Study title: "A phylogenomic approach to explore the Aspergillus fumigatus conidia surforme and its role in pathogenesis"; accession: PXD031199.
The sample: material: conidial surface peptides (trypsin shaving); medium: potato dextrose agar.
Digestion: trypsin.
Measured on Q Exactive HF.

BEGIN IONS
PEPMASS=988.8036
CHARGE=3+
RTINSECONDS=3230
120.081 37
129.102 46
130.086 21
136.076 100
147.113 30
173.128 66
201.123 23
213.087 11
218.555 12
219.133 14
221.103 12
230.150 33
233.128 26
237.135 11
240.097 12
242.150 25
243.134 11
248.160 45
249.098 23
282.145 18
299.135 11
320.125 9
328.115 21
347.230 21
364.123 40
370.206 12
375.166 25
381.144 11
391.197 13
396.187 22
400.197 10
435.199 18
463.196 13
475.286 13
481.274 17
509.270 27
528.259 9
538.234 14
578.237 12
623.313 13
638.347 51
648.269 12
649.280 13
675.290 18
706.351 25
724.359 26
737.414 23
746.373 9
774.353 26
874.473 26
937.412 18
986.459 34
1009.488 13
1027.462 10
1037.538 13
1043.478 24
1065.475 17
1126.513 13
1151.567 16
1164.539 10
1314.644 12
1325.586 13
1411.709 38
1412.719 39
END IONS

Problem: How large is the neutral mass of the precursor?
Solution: In daltons, 2963.389, from (m/z − 1.00728) × 3.

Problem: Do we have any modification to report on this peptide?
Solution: Reportable modification: yes; oxidation on M13.

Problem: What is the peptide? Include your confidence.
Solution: SLPPSNLNTFDGM[+15.9949]YPYNYHVYQVTK (98%)

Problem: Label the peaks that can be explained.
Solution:
147.113,y1
248.160,y2
347.230,y3
475.286,y4
638.347,y5
737.414,y6
874.473,y7
1037.538,y8
1151.567,y9
1314.644,y10
1411.709,y11
706.351,y11²⁺
201.123,b2
129.102,y1-H2O
130.086,y1-NH3
230.150,y2-H2O
1325.586,y22-NH3²⁺
173.128,a2
237.135,int(HV)
282.145,int(PPS)
299.135,int(PSN)
320.125,int(FDG)
375.166,int(PYN)
391.197,int(VYQ)
396.187,int(PPSN)
400.197,int(YHV)
509.270,int(PPSNL)
528.259,int(HVYQ)
578.237,int(YNYH)
623.313,int(PPSNLN)
675.290,int(PYNYH)
774.353,int(PYNYHV)
120.081,immonium F
136.076,immonium Y
1412.719,y11+i

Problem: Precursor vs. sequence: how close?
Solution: Theoretical m/z = 988.8006, thus error = +3.0 ppm.

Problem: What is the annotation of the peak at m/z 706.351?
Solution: m/z 706.351 corresponds to y11²⁺, i.e. the last 11 residues (PYNYHVYQVTK), charge 2+.

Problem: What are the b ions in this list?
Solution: b2.

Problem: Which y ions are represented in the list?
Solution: y1, y2, y3, y4, y5, y6, y7, y8, y9, y10 and y11.